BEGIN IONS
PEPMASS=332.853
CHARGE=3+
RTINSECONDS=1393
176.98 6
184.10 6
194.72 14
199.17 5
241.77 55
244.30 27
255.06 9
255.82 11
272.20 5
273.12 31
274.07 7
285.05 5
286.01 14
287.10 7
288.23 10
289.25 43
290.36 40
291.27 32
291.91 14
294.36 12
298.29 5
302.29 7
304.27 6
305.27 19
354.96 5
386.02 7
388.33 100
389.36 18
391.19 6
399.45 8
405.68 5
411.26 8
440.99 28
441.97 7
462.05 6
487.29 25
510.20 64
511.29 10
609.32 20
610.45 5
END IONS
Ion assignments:
y2 +NR	289.25
y3 +V	388.33
y3++	194.72
y4 +V	487.29
y4++	244.30
b3 +C[+57.0215]HL	411.26
b4 +V	510.20
b4++	255.82
b5 +V	609.32
b5++	305.27
b6++ +V	354.96
y2-NH3	272.20
y3 M+1	389.36
b4 M+1	511.29
b5 M+1	610.45
Assignment: C[+57.0215]HLVVVNR - 99%
Chemical formula: C42H73N15O11S
Calculated mass: 995.5335 Da
Explained intensity: 53%
Protein: Golgi complex-localized glycoprotein 1, isoform B (Glg1, M9PIG4)
Position in protein: 843-850
Measured neutral mass: 995.537 Da
Order not shown by the fragments: C1-L3, N7-R8

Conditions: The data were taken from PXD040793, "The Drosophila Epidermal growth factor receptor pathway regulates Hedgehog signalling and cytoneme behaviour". Organism of origin: Drosophila melanogaster. Experimental condition: material: whole larvae; genotype: act-Gal4, Gal80ts > UAS-Ihog-RFP; treatment: RFP-Trap pull-down of Ihog-RFP; time: 18 h transgene expression; extract: RFP-Trap immunoprecipitate. Proteins were cut into peptides with trypsin. Which instrument and fragmentation? LTQ Orbitrap Velos and CID. MS2 resolution: low (0.5 m/z tolerance).